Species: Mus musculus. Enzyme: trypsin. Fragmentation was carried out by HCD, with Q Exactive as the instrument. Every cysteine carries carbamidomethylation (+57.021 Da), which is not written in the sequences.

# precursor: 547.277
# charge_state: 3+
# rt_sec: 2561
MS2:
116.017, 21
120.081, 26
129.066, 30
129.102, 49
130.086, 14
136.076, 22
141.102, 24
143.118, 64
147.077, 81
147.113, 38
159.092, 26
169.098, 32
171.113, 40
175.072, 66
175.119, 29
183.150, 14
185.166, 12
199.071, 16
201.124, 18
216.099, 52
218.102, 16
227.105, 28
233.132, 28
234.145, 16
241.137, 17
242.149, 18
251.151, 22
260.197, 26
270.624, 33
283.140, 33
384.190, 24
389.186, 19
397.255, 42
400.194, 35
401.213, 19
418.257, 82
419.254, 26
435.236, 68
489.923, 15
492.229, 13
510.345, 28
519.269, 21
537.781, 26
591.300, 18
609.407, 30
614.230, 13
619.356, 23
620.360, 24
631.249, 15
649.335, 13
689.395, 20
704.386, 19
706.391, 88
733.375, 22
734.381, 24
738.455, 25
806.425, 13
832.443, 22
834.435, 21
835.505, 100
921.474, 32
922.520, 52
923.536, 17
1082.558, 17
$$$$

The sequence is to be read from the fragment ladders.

The 3+ precursor ion, m/z 547.277, has neutral mass 1638.809 Da.

y-ion ladder, read starting at the C-terminus, from H2O plus a proton (19.018):
y1 147.113: +128.095 = K
y2 260.197: +113.084 = L/I
y3 397.255: +137.058 = H
y4 510.345: +113.090 = L/I
y5 609.407: +99.062 = V
y6 738.455: +129.048 = E
y7 835.505: +97.050 = P
y8 922.520: +87.015 = S
y9 1082.558: +160.038 = C(+57.02)
From the final y ion to the full peptide (MH+): 557.26 = a gap, left open

So far the sequence reads [gap 557.26]CSPEVLHLK, with masses in place of the unread parts. Any L could be I.

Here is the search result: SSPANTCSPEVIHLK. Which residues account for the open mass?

The gap of 557.26 is SSPANT, calculated 557.245.
The peptide's calculated mass is 1638.804 Da.

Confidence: secure, 99%
Explained peaks: y1 (147.113); y2 (260.197); y3 (397.255); y4 (510.345); y5 (609.407); y6 (738.455); y7 (835.505); y7 2+ (418.257); y8 (922.520); y9 (1082.558); y11 2+ (649.335); y13 2+ (733.375); b2 (175.072); y1-H2O (129.102); y1-NH3 (130.086); a2 (147.077); int(PAN) (283.140); int(PANT) (384.190); int(PANTCS) (631.249); int(PEVIHL) (689.395)
Another precursor seems to contribute: GLSQSALPYR [z=2] - b2 (171.113); y1 (175.119); y3 (435.236); y5 (619.356); y6 (706.391); y8 (921.474)